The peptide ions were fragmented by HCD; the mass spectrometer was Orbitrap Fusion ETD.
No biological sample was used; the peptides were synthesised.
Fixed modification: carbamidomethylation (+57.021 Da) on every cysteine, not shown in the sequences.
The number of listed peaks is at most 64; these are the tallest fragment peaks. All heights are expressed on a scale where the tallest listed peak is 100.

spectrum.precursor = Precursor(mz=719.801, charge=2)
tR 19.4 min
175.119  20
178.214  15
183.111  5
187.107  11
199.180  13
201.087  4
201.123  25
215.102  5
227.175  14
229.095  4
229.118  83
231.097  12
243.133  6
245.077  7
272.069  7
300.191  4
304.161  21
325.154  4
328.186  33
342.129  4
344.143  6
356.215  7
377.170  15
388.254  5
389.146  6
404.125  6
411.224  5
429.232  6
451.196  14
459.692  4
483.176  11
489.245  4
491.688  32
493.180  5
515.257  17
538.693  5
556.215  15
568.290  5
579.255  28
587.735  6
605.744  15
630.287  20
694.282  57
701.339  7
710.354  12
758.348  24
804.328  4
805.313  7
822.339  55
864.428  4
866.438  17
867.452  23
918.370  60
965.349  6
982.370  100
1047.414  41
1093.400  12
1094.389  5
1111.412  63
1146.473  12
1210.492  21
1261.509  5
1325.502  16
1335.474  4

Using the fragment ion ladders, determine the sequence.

The precursor is at m/z 719.801, its charge is 2+, and its neutral mass is 1437.587 Da.

The y ladder begins at 19.018 (water plus a proton) and is read from the C-terminus:
y1 175.119: +156.101 = R
y2 304.161: +129.042 = E
y3 451.196: +147.035 = M(+15.99)
y4 579.255: +128.059 = Q
y5 694.282: +115.027 = D
y6 822.339: +128.057 = Q
y7 982.370: +160.031 = C(+57.02)
y8 1111.412: +129.042 = E
y9 1210.492: +99.080 = V
y10 1325.502: +115.010 = D
What is left from the last y ion to MH+: 113.09 = L/I

b series | from N-terminus | start H+ (1.007):
b2 229.118: +228.111 = a gap consistent with D + L/I, or E + V, or M + P
b3 328.186: +99.068 = V

Match = LDVECQDQM[Oxidation]ER, mass (calc.) = 1437.586 Da. Note that the steps do not separate L from I.

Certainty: 0.99
Matched peaks:
mz,ion
175.119,y1
187.107,int DV-CO
201.123,a2
215.102,int DV
229.118,b2
300.191,a3
304.161,y2
328.186,b3
344.143,int DVE
389.146,int VEC
404.125,int CQD
451.196,y3
459.692,y7-CH4SO²⁺
483.176,y7-NH3²⁺
491.688,y7²⁺
515.257,y4-CH4SO
556.215,y8²⁺
579.255,y4
605.744,y9²⁺
630.287,y5-CH4SO
694.282,y5
758.348,y6-CH4SO
804.328,y6-H2O
805.313,y6-NH3
822.339,y6
918.370,y7-CH4SO
965.349,y7-NH3
982.370,y7
1047.414,y8-CH4SO
1093.400,y8-H2O
1094.389,y8-NH3
1111.412,y8
1146.473,y9-CH4SO
1210.492,y9
1261.509,y10-CH4SO
1325.502,y10